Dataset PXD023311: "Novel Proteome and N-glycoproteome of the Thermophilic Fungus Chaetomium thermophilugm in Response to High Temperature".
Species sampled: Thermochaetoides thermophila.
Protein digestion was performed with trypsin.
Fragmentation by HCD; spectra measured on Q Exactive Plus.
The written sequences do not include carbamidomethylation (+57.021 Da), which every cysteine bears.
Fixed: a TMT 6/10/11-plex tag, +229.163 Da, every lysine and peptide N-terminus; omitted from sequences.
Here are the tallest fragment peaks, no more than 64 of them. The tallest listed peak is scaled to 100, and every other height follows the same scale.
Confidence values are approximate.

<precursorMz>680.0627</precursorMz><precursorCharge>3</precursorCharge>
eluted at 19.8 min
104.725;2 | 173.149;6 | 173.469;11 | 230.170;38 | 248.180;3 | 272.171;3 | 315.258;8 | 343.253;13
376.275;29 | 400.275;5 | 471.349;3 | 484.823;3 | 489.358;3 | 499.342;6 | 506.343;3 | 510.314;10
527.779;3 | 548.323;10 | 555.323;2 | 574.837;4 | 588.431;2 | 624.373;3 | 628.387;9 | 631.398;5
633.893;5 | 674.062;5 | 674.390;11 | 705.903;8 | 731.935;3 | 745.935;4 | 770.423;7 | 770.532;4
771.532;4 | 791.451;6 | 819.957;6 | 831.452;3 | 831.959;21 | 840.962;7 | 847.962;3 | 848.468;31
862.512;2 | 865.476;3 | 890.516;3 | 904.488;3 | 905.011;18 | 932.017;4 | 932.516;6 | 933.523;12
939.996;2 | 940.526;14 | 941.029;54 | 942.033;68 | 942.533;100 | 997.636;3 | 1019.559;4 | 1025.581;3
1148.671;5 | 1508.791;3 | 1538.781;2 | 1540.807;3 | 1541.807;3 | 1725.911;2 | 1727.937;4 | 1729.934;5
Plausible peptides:
- IGVEYVENKGDK - firm
Formula: C83[13C]12H155N18[15N]3O27
Calculated mass: 2037.1715 Da
Precursor mass error: -2.6 ppm
Bonds covered: 9 of 11
Protein match: non-specific serine/threonine protein kinase (CTHT_0035130, G0S6P6)
Taxon: Chaetomium thermophilum
Measured neutral mass: 2037.166 Da
Assigned peaks: 230.170 whole tag, 848.468 y11^2, 376.275 y1, 831.959 b11^2, 343.253 b1, 674.390 prec-NH3^3, 510.314 y5^2, 548.323 y3, 628.387 b4, 705.903 y8^2, 315.258 a1, 770.423 y9^2, 791.451 b5, 819.957 y10^2, 499.342 b3, 400.275 b2, 1148.671 y6, 674.062 prec-H2O^3, 574.837 y6^2, 1019.559 b7, 745.935 b9^2, 471.349 a3, 890.516 b6, 624.373 y7^2